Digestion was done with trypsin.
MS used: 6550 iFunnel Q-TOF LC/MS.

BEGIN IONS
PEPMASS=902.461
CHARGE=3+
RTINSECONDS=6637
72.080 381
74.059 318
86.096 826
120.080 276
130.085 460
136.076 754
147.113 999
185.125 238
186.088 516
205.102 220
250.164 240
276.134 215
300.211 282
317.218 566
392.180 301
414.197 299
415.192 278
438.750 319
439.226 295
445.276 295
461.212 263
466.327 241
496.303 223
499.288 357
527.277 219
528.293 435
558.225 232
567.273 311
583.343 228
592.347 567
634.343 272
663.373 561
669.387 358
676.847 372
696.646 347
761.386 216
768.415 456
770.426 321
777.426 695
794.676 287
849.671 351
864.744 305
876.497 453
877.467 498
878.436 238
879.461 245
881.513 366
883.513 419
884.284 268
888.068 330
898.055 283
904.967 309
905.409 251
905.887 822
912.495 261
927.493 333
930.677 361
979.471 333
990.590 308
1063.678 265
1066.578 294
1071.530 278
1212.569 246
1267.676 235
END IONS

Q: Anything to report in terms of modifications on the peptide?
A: Nope.

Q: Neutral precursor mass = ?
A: The neutral mass is 2704.361 Da, from (m/z − 1.00728) × 3.

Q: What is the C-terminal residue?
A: It is lysine (K).

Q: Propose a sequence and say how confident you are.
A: ANIDLGLALAEDEIDYLVNAFQGLK
Est. probability: 0.90
Close rivals: -

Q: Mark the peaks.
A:
y1	147.113
y1(2+)	74.059
y3	317.218
y4	445.276
y5	592.347
y6	663.373
y7	777.426
y8	876.497
y8(2+)	438.750
y11	1267.676
y11(2+)	634.343
b2	186.088
b4	414.197
b5	527.277
b8	768.415
b9	881.513
y1-NH3	130.085
b6-NH3	567.273
a5	499.288
int(FQ)	276.134
int(IDY)	392.180
int(NAFQ)	461.212
immonium V	72.080
immonium L/I	86.096
immonium F	120.080
immonium Y	136.076

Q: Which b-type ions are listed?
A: b2, b4, b5, b8 and b9.